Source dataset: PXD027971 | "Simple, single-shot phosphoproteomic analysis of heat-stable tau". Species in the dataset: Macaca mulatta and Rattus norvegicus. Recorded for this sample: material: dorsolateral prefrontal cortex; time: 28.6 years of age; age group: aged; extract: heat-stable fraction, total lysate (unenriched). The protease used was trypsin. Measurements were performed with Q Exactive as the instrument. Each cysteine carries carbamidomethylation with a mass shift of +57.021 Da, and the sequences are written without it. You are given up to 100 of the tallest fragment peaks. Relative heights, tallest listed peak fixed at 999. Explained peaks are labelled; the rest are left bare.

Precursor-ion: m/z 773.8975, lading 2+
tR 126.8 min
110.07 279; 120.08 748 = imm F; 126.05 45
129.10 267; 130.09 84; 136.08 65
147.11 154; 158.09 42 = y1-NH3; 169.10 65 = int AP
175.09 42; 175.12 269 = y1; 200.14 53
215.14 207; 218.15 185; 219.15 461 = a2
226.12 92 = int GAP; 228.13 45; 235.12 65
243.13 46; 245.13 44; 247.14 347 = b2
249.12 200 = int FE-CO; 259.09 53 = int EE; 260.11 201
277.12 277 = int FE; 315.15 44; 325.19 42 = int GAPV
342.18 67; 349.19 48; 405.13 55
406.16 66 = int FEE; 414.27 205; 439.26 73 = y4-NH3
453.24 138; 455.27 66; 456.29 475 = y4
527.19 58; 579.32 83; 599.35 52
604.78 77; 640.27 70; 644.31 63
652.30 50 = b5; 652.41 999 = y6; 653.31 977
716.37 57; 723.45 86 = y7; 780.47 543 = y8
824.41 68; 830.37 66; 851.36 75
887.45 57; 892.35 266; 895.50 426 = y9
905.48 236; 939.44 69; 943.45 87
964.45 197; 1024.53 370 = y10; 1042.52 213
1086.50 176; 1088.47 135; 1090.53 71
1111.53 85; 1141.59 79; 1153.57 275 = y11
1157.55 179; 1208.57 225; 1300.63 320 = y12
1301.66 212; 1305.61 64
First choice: FVFEEDGAPVPALR
Reliability: firm
Elemental formula: C72H107N17O21
Error: -1.5 ppm
Order taken from the database: F1-V2, P9-V10, P11-L13